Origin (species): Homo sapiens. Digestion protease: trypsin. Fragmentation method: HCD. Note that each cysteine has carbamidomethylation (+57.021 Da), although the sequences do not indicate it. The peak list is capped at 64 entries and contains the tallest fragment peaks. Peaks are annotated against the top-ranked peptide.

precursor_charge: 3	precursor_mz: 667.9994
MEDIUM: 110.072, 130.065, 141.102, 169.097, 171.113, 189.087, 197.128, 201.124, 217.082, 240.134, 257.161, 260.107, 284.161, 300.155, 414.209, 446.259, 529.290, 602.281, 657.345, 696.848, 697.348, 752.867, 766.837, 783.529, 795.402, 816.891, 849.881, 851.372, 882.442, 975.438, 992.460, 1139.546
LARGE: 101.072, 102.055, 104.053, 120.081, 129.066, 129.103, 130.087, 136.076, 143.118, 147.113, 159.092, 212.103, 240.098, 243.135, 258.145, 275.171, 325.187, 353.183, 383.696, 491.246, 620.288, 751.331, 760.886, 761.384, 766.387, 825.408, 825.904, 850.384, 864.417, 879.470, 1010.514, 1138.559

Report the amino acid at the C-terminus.
Lysine, i.e. K.

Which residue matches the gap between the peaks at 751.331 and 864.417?
Spacing 113.086 -> leucine or isoleucine (L/I), residue mass 113.084.

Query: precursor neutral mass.
Neutral mass: 2000.976 Da; formula: (m/z − 1.00728) × 3.

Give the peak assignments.
101.07: Imm-Q
102.06: Imm-E
104.05: Imm-M
129.10: y1-H2O
130.09: y1-NH3
147.11: y1
189.09: internal-ES-CO
212.10: a2
217.08: internal-ES
240.10: b2
243.14: internal-LE
257.16: y2-H2O
258.15: y2-NH3
260.11: internal-MQ
275.17: y2
325.19: a3
353.18: b3
383.70: b6++
414.21: internal-EQR
491.25: y4
529.29: internal-QRLM
602.28: y5-H2O
620.29: y5
696.85: y11++
697.35: y11++ iso1
751.33: y6
760.89: y12++
761.38: y12++ iso1
766.39: b6
816.89: y13-NH3++
825.41: y13++
825.90: y13++ iso1
864.42: y7
879.47: b7
975.44: y8-NH3
1010.51: b8
1138.56: b9

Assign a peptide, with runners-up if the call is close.
1. [Gln->pyro-Glu]-QQLEQRLMQLMESEQK [99%]